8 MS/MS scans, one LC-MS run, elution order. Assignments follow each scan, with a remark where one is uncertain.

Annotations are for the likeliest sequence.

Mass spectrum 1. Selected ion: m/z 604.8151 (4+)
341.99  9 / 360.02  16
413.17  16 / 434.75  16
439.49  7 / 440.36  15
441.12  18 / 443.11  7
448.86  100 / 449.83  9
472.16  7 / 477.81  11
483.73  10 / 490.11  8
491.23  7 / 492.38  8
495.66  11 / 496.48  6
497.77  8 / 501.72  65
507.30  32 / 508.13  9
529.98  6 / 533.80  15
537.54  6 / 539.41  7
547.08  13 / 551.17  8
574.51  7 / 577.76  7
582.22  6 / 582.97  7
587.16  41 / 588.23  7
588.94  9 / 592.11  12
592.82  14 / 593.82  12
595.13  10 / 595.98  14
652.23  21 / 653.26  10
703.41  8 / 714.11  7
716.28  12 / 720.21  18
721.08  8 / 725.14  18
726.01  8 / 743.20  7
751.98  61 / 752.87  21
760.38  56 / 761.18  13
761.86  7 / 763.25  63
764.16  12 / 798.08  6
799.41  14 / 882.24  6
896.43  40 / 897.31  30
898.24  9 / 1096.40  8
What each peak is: 448.86 [y7++], 483.73 [b14+++], 507.30 [b15+++], 551.17 [y4], 588.94 [b17+++], 652.23 [y5], 653.26 [y5 iso1], 703.41 [y12++], 725.14 [b14++], 760.38 [b15++], 763.25 [y21+++], 799.41 [y6], 896.43 [y7], 1096.40 [y9]
Possible sequences:
#1 KLRPGSGGEKPPDEAPFTYQLK selected as M+1 | medium

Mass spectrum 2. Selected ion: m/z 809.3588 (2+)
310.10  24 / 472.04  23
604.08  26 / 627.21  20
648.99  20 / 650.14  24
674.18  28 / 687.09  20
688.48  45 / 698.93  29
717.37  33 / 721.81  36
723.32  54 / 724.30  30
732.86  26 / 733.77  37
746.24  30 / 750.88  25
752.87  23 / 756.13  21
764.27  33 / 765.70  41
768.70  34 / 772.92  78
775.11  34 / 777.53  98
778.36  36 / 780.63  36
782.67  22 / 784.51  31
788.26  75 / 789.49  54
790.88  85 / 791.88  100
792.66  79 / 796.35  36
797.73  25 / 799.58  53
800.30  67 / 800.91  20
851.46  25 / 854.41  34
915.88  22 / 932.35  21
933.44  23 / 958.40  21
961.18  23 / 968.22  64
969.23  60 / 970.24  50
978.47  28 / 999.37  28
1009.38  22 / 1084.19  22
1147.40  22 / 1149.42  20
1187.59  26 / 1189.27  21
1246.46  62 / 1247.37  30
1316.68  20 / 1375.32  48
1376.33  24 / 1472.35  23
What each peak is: 310.10 [y2], 650.14 [b5], 688.48 [y11++], 723.32 [y6], 724.30 [y6 iso1], 746.24 [b6-H2O], 752.87 [y12++], 764.27 [b6], 800.30 [parent-H2O++], 854.41 [y7], 968.22 [y8], 1009.38 [b8], 1246.46 [y10], 1247.37 [y10 iso1], 1375.32 [y11], 1376.33 [y11 iso1]
Possible sequences:
#1 LEEN[Deamidated]YNMNDALYK | low
#2 LEENYN[Deamidated]MNDALYK | low

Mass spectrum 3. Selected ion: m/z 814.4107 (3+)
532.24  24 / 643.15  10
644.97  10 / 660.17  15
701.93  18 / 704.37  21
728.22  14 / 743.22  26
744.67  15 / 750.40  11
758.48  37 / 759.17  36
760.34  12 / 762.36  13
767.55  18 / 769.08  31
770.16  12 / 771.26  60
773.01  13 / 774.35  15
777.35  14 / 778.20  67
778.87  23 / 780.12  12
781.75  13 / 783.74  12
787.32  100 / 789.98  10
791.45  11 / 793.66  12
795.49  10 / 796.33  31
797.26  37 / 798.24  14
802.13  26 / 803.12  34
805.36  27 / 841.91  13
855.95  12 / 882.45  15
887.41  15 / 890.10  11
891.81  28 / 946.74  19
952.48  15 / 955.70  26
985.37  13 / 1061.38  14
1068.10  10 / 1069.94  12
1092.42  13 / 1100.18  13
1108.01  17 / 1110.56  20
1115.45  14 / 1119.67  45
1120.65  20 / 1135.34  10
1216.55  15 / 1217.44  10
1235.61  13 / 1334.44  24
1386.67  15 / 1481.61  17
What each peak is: 532.24 [y5], 644.97 [b12-H2O++], 660.17 [y6], 704.37 [b13++], 759.17 [y7], 760.34 [y7 iso1], 769.08 [b14-H2O++], 778.20 [b14++], 841.91 [b15++], 887.41 [y8], 891.81 [b16++], 955.70 [b17++], 985.37 [b9], 1069.94 [b19++], 1108.01 [y20++], 1119.67 [b20++]
Possible sequences:
#1 ILSVEKEDAGTYTFQVQNN[Deamidated]VGK | low
#2 ILSVEKEDAGTYTFQVQN[Deamidated]NVGK | low

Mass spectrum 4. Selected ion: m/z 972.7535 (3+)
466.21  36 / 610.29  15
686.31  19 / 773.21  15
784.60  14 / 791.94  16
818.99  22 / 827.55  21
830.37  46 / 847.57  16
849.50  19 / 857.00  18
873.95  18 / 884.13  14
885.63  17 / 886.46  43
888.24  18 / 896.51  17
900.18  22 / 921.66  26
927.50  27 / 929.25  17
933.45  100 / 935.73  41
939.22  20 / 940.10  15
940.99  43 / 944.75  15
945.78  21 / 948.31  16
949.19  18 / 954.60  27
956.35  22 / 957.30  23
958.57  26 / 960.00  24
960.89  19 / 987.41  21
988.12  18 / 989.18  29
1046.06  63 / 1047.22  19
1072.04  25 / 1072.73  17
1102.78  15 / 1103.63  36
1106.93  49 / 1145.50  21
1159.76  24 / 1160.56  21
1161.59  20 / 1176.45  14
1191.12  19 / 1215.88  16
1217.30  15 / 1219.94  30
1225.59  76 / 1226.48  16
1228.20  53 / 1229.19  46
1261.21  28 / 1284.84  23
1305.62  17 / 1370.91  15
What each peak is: 466.21 [y3], 773.21 [y6], 873.95 [y7], 885.63 [b15++], 935.73 [b16++], 940.99 [b7], 988.12 [y18++], 989.18 [y8], 1046.06 [y9], 1047.22 [y9 iso1], 1072.04 [b19++], 1225.59 [b22++], 1370.91 [b24++]
Possible sequences:
#1 QVYEEEYGSNLEDDVVGDTSGYYQR selected as M+1 | medium
#2 QVYEEEYGSN[Deamidated]LEDDVVGDTSGYYQR | very low

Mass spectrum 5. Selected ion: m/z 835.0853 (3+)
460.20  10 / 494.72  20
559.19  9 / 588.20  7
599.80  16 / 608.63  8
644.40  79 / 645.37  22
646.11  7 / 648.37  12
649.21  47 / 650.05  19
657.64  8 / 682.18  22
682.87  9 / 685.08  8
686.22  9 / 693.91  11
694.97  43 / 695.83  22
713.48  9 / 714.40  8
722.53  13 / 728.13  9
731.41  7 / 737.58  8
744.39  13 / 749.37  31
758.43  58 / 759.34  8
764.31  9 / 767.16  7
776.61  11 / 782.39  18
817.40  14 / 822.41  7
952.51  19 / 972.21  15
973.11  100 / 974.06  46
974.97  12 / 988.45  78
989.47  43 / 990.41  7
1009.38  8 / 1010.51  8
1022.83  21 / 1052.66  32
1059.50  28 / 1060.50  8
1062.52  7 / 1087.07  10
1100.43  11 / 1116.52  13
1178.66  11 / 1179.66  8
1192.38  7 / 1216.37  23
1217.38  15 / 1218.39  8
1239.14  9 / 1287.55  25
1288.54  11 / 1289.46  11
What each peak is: 494.72 [y9++], 599.80 [b11-H2O++], 608.63 [b11++], 644.40 [y12++], 648.37 [b12-H2O++], 694.97 [y13++], 749.37 [b14-H2O++], 758.43 [b14++], 776.61 [y14++], 817.40 [y7-NH3], 952.51 [b9], 988.45 [y9], 989.47 [y9 iso1], 1022.83 [y19++], 1059.50 [y10], 1060.50 [y10 iso1], 1087.07 [b20++], 1216.37 [b11], 1217.38 [b11 iso1], 1287.55 [y12], 1288.54 [y12 iso1]
Possible sequences:
#1 ECPEGHVVTYTPMAPGNYLIAIK | fairly high
Modified residues: none

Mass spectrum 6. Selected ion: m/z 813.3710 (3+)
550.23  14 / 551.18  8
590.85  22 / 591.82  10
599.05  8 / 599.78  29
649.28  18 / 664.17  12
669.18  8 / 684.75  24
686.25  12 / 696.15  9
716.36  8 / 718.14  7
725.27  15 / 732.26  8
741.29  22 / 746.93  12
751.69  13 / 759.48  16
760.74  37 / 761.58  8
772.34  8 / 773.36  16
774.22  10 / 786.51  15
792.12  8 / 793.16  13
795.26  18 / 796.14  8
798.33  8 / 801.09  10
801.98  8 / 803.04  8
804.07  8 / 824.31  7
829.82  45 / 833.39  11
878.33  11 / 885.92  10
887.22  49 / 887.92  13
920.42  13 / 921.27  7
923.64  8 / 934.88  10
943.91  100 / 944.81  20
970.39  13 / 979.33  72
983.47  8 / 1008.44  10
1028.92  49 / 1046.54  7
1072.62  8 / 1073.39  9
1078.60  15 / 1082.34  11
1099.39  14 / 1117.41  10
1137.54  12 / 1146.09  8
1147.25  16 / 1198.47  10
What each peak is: 664.17 [y5], 759.48 [y12++], 773.36 [b9], 774.22 [b9 iso1], 887.22 [b17++], 920.42 [b10], 921.27 [b10 iso1], 943.91 [b18++], 1072.62 [b20++], 1146.09 [b21++ or y20-H2O++]
Possible sequences:
#1 AGAEGSSNVFSM[Oxidation]FDQTQIQEFK selected as M+1 | low
#2 AGAEGSSNVFSM[Oxidation]FDQ[Deamidated]TQIQEFK | very low
#3 AGAEGSSNVFSM[Oxidation]FDQTQ[Deamidated]IQEFK | very low

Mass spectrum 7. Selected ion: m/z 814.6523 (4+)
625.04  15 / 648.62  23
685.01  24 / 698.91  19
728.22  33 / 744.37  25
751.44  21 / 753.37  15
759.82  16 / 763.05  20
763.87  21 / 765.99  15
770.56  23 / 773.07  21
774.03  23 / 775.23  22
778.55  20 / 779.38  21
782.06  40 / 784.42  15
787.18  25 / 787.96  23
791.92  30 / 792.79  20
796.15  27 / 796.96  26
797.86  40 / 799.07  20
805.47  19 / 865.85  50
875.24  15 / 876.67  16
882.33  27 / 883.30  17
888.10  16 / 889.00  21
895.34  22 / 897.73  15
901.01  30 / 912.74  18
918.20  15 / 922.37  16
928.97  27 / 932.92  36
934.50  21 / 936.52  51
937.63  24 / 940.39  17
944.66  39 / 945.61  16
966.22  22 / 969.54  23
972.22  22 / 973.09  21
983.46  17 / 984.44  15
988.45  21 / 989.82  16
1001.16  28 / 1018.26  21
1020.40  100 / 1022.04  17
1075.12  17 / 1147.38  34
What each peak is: 728.22 [b15++], 791.92 [b17++], 865.85 [b18++ or y14++], 882.33 [b9], 883.30 [b9 iso1], 1075.12 [y18++]
Possible sequences:
#1 SGTIGSHELPGAFEAAGFHLN[Deamidated]EHLYSMIIR | very low

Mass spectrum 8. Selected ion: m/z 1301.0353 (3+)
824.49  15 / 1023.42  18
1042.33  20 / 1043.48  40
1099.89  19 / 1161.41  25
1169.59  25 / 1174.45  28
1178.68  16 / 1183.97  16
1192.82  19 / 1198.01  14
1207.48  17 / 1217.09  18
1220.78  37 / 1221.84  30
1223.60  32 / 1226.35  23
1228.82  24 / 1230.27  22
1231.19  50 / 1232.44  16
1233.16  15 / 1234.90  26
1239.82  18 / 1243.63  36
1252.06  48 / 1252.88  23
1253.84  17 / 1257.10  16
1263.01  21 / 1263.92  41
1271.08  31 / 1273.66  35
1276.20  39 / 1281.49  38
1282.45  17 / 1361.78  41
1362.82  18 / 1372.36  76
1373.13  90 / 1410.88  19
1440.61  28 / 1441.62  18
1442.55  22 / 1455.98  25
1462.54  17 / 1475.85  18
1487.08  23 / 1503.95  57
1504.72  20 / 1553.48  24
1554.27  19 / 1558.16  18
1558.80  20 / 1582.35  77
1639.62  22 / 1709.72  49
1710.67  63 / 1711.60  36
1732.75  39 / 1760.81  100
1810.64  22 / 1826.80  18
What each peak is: 1043.48 [y10], 1174.45 [y36+++], 1178.68 [b13], 1207.48 [y37+++], 1220.78 [y24++], 1273.66 [b14-H2O], 1373.13 [b29++], 1475.85 [y29++], 1582.35 [y32++], 1710.67 [y16], 1711.60 [y16 iso1], 1732.75 [y35++], 1760.81 [y36++], 1810.64 [y37++]
Possible sequences:
#1 LPAVGGNEGVGQVIAVGSSVSALKPGDWVIPAN[Deamidated]AGLGTWR | low
#2 LPAVGGNEGVGQVIAVGSSVSALKPGDWVIPANAGLGTWR selected as M+1 | very low

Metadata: Enzymatic digestion was performed using trypsin. The spectra were recorded with CID fragmentation. Fragment tolerance: 0.5 m/z.